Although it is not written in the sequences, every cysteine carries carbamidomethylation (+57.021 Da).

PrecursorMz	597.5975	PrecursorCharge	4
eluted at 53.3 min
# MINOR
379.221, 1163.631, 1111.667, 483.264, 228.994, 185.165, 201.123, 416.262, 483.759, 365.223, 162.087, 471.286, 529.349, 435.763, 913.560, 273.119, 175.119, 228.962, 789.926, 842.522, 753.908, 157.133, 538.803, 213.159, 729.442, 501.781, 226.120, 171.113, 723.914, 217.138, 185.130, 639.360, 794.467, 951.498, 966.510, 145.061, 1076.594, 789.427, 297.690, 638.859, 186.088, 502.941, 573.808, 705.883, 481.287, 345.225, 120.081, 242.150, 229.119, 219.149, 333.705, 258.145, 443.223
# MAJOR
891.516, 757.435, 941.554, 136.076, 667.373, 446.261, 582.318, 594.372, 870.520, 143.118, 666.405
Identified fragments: 175.12 is y1, 345.23 is y3, 416.26 is y4, 529.35 is y5, 666.41 is y6, 333.71 is y6^2, 794.47 is y7, 891.52 is y8, 446.26 is y8^2, 1076.59 is y10, 538.80 is y10^2, 1163.63 is y11, 582.32 is y11^2, 638.86 is y12^2, 667.37 is y13^2, 723.91 is y14^2, 481.29 is b4, 594.37 is b5, 297.69 is b5^2, 757.44 is b6, 379.22 is b6^2, 870.52 is b7, 435.76 is b7^2, 941.55 is b8, 471.29 is b8^2, 1111.67 is b10, 501.78 is y9-NH3^2, 573.81 is y11-NH3^2, 120.08 is b2-NH3^2, 729.44 is a6, 842.52 is a7, 913.56 is a8, 143.12 is internal LG-CO, 145.06 is internal SG, 157.13 is internal IA-CO, 171.11 is internal LG, 185.13 is internal IA, 186.09 is internal GQ, 201.12 is internal IS, 226.12 is internal PQ, 242.15 is internal QL, 258.15 is internal GIS, 273.12 is internal SGQ, 136.08 is Imm-Y, 639.36 is y12^2 13C
Sequence: VRPQLYIALGISGQPQHIAGIR
Est. probability: 0.99
Chemical formula: C108H179N33O28
Monoisotopic mass: 2386.3597 Da
Error: +0.5 ppm
Explained intensity: 81%
Measured neutral mass: 2386.361 Da

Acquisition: The sample: organism: Metallosphaera javensis; material: whole cells; treatment: none (host monoculture). Digestion: trypsin. Precursors were fragmented using HCD; instrument: Orbitrap Exploris 480.